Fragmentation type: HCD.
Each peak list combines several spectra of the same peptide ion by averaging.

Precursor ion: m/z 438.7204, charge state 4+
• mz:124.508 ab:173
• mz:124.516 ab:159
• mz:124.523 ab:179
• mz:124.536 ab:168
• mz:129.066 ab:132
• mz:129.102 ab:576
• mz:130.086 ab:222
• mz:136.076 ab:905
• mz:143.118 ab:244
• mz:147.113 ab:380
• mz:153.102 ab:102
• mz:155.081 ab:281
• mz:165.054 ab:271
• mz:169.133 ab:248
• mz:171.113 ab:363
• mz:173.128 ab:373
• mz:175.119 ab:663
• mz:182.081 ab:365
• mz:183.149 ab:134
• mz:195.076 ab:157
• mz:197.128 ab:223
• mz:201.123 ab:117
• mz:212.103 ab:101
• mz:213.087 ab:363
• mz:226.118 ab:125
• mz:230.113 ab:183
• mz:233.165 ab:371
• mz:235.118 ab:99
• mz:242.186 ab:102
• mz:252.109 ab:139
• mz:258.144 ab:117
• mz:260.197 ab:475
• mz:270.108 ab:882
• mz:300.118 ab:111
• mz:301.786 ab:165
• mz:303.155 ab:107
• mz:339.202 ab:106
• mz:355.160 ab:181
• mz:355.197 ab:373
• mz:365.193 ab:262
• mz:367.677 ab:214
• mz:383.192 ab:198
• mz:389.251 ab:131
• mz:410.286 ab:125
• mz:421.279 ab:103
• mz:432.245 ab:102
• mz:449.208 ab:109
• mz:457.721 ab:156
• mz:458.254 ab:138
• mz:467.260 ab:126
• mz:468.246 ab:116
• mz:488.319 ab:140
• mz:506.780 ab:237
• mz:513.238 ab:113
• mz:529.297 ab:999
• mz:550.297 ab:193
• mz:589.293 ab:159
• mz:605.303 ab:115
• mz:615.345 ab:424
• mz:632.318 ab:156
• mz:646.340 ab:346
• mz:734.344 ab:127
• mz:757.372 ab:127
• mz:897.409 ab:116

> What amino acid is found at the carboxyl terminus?
Lysine (K)

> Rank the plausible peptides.
1. PGAEIHEYQPTPGDIK | 99%

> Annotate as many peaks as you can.
147.113: y1
260.197: y2
432.245: y4
529.297: y5
155.081: b2
226.118: b3
355.160: b4
468.246: b5
605.303: b6
303.155: b6^2
734.344: b7
367.677: b7^2
897.409: b8
449.208: b8^2
513.238: b9^2
129.102: y1-H2O
130.086: y1-NH3
242.186: y2-H2O
355.197: y7-H2O^2
270.108: int. PGD
383.192: int. PGDI
136.076: Imm-Y

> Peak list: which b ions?
b2, b3, b4, b5, b6, b7, b8 and b9.

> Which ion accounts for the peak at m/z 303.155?
It is b6^2 at m/z 303.155: the first 6 residues (PGAEIH), charge 2+.